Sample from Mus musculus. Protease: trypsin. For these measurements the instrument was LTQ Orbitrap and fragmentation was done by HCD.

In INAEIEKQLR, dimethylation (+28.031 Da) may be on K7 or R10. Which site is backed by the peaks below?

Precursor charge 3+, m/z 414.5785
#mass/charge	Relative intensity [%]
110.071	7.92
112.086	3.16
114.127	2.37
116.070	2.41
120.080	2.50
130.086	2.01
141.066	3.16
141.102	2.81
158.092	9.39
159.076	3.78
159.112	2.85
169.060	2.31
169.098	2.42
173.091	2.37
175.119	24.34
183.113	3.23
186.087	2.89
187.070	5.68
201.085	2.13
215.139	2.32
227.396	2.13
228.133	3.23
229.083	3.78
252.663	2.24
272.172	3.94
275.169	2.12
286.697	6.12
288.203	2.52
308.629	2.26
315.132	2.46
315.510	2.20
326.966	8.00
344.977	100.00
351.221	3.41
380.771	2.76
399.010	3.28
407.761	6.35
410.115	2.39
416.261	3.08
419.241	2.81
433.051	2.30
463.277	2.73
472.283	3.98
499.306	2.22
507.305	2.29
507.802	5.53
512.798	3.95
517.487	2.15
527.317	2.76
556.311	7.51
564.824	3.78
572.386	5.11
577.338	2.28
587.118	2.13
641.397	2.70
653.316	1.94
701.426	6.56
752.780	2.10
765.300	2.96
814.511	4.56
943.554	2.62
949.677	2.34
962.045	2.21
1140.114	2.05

Placement on K7 fits y1 at 175.119, y2 at 288.203 and y3 at 416.261; placement on R10 does not. It is on K7, making the peptide INAEIEK[Dimethyl]QLR.

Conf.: 0.90
Fragment assignments: y1 = 175.119; y2 = 288.203; y3 = 416.261; y4 = 572.386; y4++ = 286.697; y5 = 701.426; y5++ = 351.221; y6 = 814.511; y6++ = 407.761; y7 = 943.554; y7++ = 472.283; y8++ = 507.802; y9++ = 564.824; b2 = 228.133; y1-NH3 = 158.092; y7-H2O++ = 463.277; y9-NH3++ = 556.311; b6-NH3 = 653.316; internal NAE = 315.132; internal IEK[Dimethyl]Q = 527.317; R-NH3 immonium = 112.086